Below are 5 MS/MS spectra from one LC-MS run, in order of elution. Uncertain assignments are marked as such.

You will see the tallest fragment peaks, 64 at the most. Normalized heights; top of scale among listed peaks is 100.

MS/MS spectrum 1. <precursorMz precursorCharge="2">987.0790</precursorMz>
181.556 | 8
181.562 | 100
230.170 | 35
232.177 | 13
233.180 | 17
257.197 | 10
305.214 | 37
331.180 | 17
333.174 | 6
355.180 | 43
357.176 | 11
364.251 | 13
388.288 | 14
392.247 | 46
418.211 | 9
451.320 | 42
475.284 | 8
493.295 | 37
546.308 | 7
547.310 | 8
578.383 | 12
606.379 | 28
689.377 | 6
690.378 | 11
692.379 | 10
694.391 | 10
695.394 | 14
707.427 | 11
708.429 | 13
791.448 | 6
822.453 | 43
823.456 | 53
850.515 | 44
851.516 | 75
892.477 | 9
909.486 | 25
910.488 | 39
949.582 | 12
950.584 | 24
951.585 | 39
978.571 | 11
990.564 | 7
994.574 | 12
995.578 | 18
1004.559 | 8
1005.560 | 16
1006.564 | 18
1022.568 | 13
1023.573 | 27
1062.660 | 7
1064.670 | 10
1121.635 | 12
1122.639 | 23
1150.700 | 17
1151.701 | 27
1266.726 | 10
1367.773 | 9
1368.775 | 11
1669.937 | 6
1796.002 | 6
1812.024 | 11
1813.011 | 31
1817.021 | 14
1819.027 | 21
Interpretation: [TMTpro]-STLTDSLVC[Carbamidomethyl]K[TMTpro]AGI
Chance of being right: 0.90
Alternative assignments: -
PTMs: a TMTpro tag on the N-terminus, carbamidomethylation on C9 and a TMTpro tag on K10 | Formula: C73[13C]14H151N17[15N]4O27S | Calculated mass: 1972.1160 Da | Cleavages seen: 8 of 12 | Taxon: Homo sapiens | Measured neutral mass: 1972.143 Da | Peptide ends: one end was not made by the enzyme | Residues the ladder does not order: C9-I13
Assigned peaks:
y12++ 791.448
b1 392.247
b2 493.295
b3 606.379
b4 707.427
b5 822.453
b6 909.486
b7 1022.568
b8 1121.635
b2-H2O 475.284
b7-H2O 1004.559
a1 364.251
a3 578.383
a7 994.574
intact tag 305.214

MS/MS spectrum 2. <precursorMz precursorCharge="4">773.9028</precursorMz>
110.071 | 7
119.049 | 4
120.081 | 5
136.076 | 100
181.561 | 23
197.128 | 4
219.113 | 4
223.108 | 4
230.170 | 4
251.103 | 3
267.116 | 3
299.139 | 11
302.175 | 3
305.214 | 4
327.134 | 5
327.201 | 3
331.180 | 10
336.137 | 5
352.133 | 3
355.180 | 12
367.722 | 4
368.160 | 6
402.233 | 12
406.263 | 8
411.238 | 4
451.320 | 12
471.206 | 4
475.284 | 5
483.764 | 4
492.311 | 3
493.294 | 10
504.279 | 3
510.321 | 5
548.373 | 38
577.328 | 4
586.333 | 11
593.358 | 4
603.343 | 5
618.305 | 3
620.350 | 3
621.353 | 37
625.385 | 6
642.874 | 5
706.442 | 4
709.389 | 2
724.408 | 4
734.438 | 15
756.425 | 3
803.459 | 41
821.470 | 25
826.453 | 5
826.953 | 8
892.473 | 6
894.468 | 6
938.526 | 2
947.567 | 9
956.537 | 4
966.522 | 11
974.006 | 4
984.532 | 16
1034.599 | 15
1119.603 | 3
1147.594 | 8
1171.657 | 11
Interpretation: [TMTpro]-MFDRHSSLAGC[Carbamidomethyl]Q[Deamidated]IINYRTDAK[TMTpro]
Chance of being right: 0.25
Alternative assignments: [TMTpro]-MFDRHSSLAGC[Carbamidomethyl]QIINYRTDAK[TMTpro] picked at isotope +1, probability 0.15; something else, probability 0.60
Measured neutral mass: 3091.582 Da
Assigned peaks (first sequence):
y7 1171.657
y7++ 586.333
y8++ 642.874
b5+++ 331.180
y7-H2O++ 577.328
immonium H 110.071
immonium F 120.081
immonium Y 136.076

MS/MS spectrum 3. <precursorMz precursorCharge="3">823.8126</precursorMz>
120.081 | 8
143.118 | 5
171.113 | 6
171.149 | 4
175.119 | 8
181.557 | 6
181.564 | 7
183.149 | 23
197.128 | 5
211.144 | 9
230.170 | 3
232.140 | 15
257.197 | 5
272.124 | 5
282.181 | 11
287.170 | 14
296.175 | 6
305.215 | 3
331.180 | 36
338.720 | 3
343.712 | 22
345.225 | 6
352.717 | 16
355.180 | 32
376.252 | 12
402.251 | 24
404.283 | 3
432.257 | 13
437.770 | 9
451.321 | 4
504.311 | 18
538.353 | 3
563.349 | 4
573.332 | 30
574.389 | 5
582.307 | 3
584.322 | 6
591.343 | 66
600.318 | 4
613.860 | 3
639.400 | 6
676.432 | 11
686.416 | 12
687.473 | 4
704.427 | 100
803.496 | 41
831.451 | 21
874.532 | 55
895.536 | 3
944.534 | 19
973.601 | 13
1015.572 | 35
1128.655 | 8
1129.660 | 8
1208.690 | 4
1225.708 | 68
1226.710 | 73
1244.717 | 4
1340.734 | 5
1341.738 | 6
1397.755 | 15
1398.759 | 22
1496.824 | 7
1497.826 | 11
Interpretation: no peptide assigned
Measured neutral mass: 2468.416 Da

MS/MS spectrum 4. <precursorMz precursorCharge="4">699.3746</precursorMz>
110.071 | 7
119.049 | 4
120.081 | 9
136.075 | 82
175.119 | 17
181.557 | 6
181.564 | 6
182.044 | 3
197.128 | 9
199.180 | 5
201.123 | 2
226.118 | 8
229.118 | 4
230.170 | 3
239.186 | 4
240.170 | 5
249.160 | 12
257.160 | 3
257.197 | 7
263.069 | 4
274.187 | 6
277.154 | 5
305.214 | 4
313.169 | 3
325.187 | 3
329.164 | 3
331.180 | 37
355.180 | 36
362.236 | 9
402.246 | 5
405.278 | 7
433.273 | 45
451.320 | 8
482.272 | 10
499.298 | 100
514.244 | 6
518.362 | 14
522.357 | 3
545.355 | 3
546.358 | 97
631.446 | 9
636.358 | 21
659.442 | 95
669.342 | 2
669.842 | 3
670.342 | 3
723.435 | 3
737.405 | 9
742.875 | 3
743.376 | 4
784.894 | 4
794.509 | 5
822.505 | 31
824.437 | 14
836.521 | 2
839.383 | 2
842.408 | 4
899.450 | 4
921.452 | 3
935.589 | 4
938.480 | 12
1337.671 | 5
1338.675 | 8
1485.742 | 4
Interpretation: [TMTpro]-QLLYK[TMTpro]HFDGSYSTFGEHR picked at isotope +1
Chance of being right: 0.40
Alternative assignments: something else, probability 0.60
Measured neutral mass: 2793.469 Da (M+1 peak)
Assigned peaks:
y1 175.119
b1 433.273
b2 546.358
b3 659.442
b4 822.505
a1 405.278
a2 518.362
a3 631.446
a4 794.509
int. LY-CO 249.160
int. LY 277.154
immonium H 110.071
immonium F 120.081
immonium Y 136.075
intact tag 305.214

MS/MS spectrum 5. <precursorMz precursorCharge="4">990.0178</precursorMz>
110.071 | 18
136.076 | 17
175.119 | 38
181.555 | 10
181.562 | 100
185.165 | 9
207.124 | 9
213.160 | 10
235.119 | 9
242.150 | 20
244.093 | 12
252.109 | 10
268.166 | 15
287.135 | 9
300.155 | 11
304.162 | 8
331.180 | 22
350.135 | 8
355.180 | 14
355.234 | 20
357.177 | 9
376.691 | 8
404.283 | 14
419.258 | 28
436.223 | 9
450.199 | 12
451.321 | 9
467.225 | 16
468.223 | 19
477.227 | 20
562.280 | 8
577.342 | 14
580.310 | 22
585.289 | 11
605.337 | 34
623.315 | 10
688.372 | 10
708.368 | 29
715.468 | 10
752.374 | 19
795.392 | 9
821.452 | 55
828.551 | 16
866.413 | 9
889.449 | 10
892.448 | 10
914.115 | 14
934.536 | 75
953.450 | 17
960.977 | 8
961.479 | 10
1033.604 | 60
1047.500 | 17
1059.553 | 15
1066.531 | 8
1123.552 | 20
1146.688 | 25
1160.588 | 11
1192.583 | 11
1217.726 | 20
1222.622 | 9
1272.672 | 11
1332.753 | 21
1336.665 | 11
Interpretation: [TMTpro]-NWM[Oxidation]NSLGVNPHVNHLYADLQDALVILQLYER picked at isotope +1
Chance of being right: 0.95
Alternative assignments: -
PTMs: a TMTpro tag on the N-terminus and oxidation on M3 | Formula: C172[13C]7H276N46[15N]2O51S | Calculated mass: 3955.0375 Da | Cleavages seen: 22 of 30 | Taxon: Homo sapiens | Measured neutral mass: 3956.042 Da (M+1 peak) | Residues the ladder does not order: P10-N13, L15-Q20
Assigned peaks:
y1 175.119
y2 304.162
y3 467.225
y4 580.310
y5 708.368
y6 821.452
y7 934.536
y8 1033.604
y9 1146.688
y10 1217.726
y11 1332.753
b1 419.258
b2 605.337
b3 752.374
b4 866.413
b5 953.450
b6 1066.531
b7 1123.552
b8 1222.622
b9 1336.665
b13++ 892.448
b14++ 960.977
y2-NH3 287.135
y3-NH3 450.199
b3-CH4SO 688.372
b5-CH4SO 889.449
b7-CH4SO 1059.553
b9-CH4SO 1272.672
a2 577.342
int. LV-CO 185.165
int. PH-CO 207.124
int. LV 213.160
int. PH 235.119
int. LQ 242.150
int. QD 244.093
int. NH 252.109
int. ADL 300.155
int. YAD 350.135
int. ILQ 355.234
int. DLQ 357.177
int. PHVNH 585.289
immonium H 110.071
immonium Y 136.076
b14++ isotope 961.479

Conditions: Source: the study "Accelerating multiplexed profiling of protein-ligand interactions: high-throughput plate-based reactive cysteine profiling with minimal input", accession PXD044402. The sample derives from Homo sapiens. The study develops a plate-based, low-input, 18-plex TMT reactive cysteine profiling platform and uses it to screen electrophile libraries and covalent drugs for cysteine engagement in native human cell proteomes. Compound-treated lysates are labelled with a desthiobiotin iodoacetamide probe, multiplexed with TMT, enriched on streptavidin and analysed by LC-MS/MS. The sample: strain: HEK293T; material: cell lysate; extract: DBIA-labelled cysteine peptides, streptavidin enrichment. The digestion used trypsin. The fragmentation method was HCD, and the measurements were made on Orbitrap Eclipse.